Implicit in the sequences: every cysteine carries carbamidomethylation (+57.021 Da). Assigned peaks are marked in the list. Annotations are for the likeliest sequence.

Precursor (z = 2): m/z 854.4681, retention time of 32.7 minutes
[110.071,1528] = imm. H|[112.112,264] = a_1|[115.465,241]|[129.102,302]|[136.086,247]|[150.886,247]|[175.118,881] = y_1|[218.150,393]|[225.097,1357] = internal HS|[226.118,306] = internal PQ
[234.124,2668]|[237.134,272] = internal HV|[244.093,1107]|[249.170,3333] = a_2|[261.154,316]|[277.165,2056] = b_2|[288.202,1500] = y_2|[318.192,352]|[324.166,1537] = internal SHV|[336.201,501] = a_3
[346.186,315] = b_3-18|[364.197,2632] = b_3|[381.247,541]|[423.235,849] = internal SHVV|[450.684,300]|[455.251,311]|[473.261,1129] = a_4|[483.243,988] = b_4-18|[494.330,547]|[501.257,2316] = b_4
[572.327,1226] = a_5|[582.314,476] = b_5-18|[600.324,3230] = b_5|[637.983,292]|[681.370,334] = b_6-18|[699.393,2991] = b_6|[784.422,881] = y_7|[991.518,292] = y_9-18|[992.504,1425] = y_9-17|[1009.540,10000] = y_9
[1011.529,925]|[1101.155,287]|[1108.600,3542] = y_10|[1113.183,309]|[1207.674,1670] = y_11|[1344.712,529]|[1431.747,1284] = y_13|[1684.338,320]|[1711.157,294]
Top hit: [+26.0157]-LHSHVVPQPVNGEIR (0.85); or none of these (0.15)
Precursor error: +0.0 ppm; Matched intensity: 82%; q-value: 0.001; Source protein: Basic helix-loop-helix ARNT-like protein 1 (BMAL1, O00327); Position in protein: 320-334; Organism: Homo sapiens; Neutral mass: 1706.922 Da

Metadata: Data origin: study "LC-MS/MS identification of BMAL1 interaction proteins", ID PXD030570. Species of origin: Homo sapiens. Peptides were produced with trypsin as the protease. The instrument was Q Exactive, and the fragmentation method was HCD.